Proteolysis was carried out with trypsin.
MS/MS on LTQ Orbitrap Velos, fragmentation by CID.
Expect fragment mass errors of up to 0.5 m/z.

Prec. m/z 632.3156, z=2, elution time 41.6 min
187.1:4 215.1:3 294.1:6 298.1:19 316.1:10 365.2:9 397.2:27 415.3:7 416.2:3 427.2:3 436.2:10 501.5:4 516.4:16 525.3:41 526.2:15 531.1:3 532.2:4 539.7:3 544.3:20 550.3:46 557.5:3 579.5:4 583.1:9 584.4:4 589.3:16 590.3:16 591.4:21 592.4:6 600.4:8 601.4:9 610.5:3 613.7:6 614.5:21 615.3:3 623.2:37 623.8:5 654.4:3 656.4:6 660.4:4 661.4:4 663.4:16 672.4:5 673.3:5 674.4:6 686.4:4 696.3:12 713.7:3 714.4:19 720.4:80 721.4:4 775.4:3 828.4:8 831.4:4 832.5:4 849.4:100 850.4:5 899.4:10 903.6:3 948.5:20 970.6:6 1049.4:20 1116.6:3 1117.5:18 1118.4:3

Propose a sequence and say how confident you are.
DVTVEGINAAM[Oxidation]K
Reliability: 99%
Lower-ranked matches: none in contention

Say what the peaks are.
187.1 a2, 215.1 b2, 294.1 y2, 298.1 b3-H2O, 316.1 b3, 365.2 y3, 397.2 b4-H2O, 415.3 b4, 436.2 y4, 516.4 y10-H2O²⁺ or a5, 525.3 y10²⁺, 532.2 y5-H2O, 544.3 b5, 550.3 y5, 601.4 b6, 623.2 precursor-H2O²⁺, 663.4 y6, 686.4 a7, 696.3 b7-H2O, 714.4 b7, 720.4 y7, 721.4 y7+i, 828.4 b8, 831.4 y8-H2O, 849.4 y8, 850.4 y8+i, 899.4 b9, 948.5 y9, 970.6 b10, 1049.4 y10, 1117.5 b11, 1118.4 b11+i

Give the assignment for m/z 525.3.
m/z 525.3 = y10²⁺; the last 10 residues (TVEGINAAMK), charge 2+.

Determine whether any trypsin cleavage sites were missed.
None were missed.